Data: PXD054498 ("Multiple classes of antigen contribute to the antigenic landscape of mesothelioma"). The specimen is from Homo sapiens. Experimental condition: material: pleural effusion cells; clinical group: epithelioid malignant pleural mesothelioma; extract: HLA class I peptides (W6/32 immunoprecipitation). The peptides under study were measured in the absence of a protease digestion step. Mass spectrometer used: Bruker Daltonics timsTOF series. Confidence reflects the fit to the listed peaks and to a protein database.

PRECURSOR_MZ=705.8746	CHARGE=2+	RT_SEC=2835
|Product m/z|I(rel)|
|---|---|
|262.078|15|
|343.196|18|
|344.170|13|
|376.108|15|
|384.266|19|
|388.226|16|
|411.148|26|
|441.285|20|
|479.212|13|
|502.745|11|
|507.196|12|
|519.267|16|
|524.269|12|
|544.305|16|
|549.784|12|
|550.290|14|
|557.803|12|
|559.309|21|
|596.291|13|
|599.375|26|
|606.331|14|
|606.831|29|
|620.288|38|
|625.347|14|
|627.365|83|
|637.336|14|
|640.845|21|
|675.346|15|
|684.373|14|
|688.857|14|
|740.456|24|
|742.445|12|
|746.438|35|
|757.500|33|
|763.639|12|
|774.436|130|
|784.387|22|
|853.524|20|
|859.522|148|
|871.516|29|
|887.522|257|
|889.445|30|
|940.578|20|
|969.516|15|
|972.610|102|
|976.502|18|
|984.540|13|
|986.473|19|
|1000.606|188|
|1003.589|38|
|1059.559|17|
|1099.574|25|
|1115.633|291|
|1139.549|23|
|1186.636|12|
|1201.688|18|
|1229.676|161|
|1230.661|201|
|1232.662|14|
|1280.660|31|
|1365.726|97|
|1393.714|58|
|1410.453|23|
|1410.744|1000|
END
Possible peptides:
* RVKGWFLLDNY - very strong, 99%
Precursor error: -7.7 ppm
Backbone bonds with an ion: 8 of 10
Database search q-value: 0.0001
Protein: Very long chain fatty acid elongase 5 (ELOVL5, Q9NYP7)
Location: 22-32
Observed mass: 1409.735 Da
Residues the ladder does not order: R1-K3
Fragment annotation: 1410.744 is parent; 1115.633 is b9; 887.522 is b7; 1230.661 is b10 isotope; 1000.606 is b8; 1229.676 is b10; 859.522 is a7; 774.436 is b6; 972.610 is a8; 627.365 is b5; 620.288 is y5-NH3; 746.438 is a6; 606.831 is b10-NH3++; 411.148 is y3; 599.375 is a5; 784.387 is y6; 441.285 is b4; 384.266 is b3; 1201.688 is a10; 519.267 is int. KGWF; 606.331 is b10-H2O++